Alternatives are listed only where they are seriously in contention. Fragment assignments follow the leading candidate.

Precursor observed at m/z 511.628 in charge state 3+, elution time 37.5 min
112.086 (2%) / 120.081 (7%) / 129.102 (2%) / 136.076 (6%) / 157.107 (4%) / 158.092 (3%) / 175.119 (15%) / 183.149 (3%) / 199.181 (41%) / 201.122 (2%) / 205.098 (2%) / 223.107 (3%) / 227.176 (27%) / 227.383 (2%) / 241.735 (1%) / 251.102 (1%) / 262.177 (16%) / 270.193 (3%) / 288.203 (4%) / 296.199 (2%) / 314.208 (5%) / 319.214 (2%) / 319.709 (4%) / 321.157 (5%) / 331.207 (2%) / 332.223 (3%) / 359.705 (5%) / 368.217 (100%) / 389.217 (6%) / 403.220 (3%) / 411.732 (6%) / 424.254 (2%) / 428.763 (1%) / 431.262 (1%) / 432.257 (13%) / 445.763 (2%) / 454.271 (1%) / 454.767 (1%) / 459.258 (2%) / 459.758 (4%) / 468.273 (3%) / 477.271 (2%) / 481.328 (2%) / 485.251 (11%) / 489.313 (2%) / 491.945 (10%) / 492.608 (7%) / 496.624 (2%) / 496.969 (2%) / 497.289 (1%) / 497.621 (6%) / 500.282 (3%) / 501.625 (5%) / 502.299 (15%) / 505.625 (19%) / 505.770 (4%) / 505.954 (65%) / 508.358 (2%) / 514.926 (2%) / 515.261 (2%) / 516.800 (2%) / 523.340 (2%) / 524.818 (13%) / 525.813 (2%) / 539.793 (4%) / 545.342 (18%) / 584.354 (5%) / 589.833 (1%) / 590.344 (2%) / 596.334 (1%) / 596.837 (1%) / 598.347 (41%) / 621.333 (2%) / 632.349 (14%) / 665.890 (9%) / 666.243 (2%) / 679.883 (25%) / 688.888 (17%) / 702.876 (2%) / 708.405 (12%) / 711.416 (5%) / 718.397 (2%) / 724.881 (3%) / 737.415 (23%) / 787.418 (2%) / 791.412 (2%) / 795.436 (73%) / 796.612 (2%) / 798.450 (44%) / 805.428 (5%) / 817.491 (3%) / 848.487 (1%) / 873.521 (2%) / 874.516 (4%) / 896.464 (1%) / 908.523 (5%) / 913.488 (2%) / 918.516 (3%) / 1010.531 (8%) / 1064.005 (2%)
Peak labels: 112.086: imm R-NH3, 120.081: imm F, 136.076: imm Y, 157.107: y1-H2O, 158.092: y1-NH3, 175.119: y1, 199.181: LI-CO internal, 201.122: SL internal, 227.176: LI internal, 262.177: b4++, 270.193: b2, 296.199: SLI-H2O internal, 314.208: SLI internal, 321.157: y2-NH3, 359.705: b6-NH3++, 368.217: b6++, 403.220: b7-NH3++, 411.732: b7++, 459.758: b8-NH3++, 468.273: b8++, 485.251: y3, 505.625: precursor-H2O+++, 505.770: y8++, 505.954: precursor-NH3+++, 524.818: b9++, 589.833: b10-NH3++, 632.349: y10++, 679.883: b11++, 688.888: y11++, 711.416: y5, 718.397: b6-NH3, 798.450: y6, 805.428: b7-NH3, 918.516: b8-NH3, 1010.531: y8
Suggested sequence: RLPRPDSLIFYR
Est. probability: 0.99
Modifications: none
Molecular formula: C71H113N21O17
Matched intensity: 58%
Cleavages seen: 8 of 11
Order not fixed by the main ion series: P3-R4, P5-D6, F10-Y11

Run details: Recorded for this sample: run type: standard. Fragmented using HCD. Material: synthetic peptides.